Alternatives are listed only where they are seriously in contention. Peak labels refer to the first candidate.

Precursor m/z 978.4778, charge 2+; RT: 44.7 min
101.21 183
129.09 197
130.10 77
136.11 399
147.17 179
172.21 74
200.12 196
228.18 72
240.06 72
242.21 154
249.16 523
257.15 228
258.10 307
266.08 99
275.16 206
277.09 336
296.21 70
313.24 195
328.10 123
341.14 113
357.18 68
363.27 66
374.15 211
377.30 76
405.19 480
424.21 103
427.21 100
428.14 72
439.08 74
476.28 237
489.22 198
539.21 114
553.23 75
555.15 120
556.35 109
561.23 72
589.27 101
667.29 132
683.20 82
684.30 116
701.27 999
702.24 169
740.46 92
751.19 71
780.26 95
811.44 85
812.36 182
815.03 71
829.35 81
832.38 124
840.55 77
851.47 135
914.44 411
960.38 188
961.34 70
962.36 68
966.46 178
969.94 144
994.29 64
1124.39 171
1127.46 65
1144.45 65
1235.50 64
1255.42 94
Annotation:
- 147.17: y1
- 275.16: y2
- 374.15: y3
- 489.22: y4
- 701.27: y6
- 829.35: y7
- 966.46: y8
- 1124.39: y10
- 840.55: y15^2+
- 277.09: b2
- 405.19: b3
- 476.28: b4
- 589.27: b5
- 832.38: b7
- 1127.46: b10
- 129.09: y1-H2O
- 257.15: y2-H2O
- 258.10: y2-NH3
- 357.18: y3-NH3
- 811.44: y7-H2O
- 812.36: y7-NH3
- 1235.50: y11-H2O
- 249.16: a2
- 377.30: a3
- 561.23: a5
- 684.30: y6-NH3 or y12^2+
- 702.24: y6 isotope
Rank 1: YLQALNEGTHQPDDVQK
Assignment confidence: very high, 99%
Chemical formula: C84H130N24O30
Calculated mass: 1954.9385 Da
Precursor error: +1.3 ppm
Bonds covered: 12 of 16
Neutral mass: 1954.941 Da
Order not fixed by the main ion series: Y1-L2, N6-E7, G8-T9, P12-D13

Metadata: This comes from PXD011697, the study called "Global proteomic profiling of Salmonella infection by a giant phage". The analysed material came from Salmonella phage SPN3US. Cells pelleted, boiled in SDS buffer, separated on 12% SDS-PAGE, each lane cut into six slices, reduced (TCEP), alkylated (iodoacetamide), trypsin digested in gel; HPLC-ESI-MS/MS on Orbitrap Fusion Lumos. Conditions of this sample: material: cells; medium: M9CA medium with glucose. Proteins were subjected to digestion with trypsin. The data come from Orbitrap Fusion Lumos. Fragment tolerance: 0.5 m/z.